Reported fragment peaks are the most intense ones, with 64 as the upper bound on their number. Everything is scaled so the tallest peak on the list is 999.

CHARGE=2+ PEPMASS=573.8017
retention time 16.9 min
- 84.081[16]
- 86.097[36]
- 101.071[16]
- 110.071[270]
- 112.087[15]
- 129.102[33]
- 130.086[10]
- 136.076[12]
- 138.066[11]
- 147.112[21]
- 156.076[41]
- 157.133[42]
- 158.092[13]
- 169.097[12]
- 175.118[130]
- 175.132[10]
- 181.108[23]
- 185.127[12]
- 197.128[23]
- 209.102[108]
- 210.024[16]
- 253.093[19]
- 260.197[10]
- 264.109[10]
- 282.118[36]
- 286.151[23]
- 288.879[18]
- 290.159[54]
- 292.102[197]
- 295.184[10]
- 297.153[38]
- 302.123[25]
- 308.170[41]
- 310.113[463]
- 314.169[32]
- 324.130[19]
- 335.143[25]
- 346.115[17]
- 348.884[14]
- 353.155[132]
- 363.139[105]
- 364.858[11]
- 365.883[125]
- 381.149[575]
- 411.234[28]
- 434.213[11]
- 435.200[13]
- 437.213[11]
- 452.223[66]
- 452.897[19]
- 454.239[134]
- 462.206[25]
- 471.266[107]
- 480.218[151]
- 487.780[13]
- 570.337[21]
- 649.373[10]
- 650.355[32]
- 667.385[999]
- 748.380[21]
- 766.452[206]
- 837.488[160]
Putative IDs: {"GDHAVPVPAQR": 0.99}
Modified residues: none; Chemical formula: C49H79N17O15; Precursor mass error: -4.6 ppm; Bond coverage: 7 of 10; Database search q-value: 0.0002; Protein's organism: Nitrospira moscoviensis; Neutral mass: 1145.589 Da; Order not shown by the fragments: G1-D2, P8-Q10
Labelled peaks: 101.071 (imm Q); 110.071 (imm H); 112.087 (imm R-NH3); 158.092 (y1-NH3); 169.097 (internal PA); 175.118 (y1); 181.108 (internal HA-CO); 197.128 (internal VP); 209.102 (internal HA); 253.093 (internal DH); 282.118 (a3); 286.151 (y2-NH3); 292.102 (b3-H2O); 297.153 (internal PAQ); 308.170 (internal HAV); 310.113 (b3); 324.130 (internal DHA); 353.155 (a4); 363.139 (b4-H2O); 381.149 (b4); 452.223 (a5); 454.239 (y4-NH3); 462.206 (b5-H2O); 471.266 (y4); 480.218 (b5); 487.780 (y9++); 570.337 (y5); 650.355 (y6-NH3); 667.385 (y6); 766.452 (y7); 837.488 (y8)

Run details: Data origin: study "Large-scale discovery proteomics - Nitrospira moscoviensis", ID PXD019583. Source species: Nitrospira moscoviensis. Sample conditions: run type: fraction series; strain: M-1; genome: NZ_CP011801.1; material: cells; medium: NOB mineral salts medium with nitrite; setting: membrane bioreactor, steady state; extract: soluble protein fraction, high pH reversed-phase fractionated; fraction: high pH fraction 2. Digest: trypsin. Instrument: Q Exactive.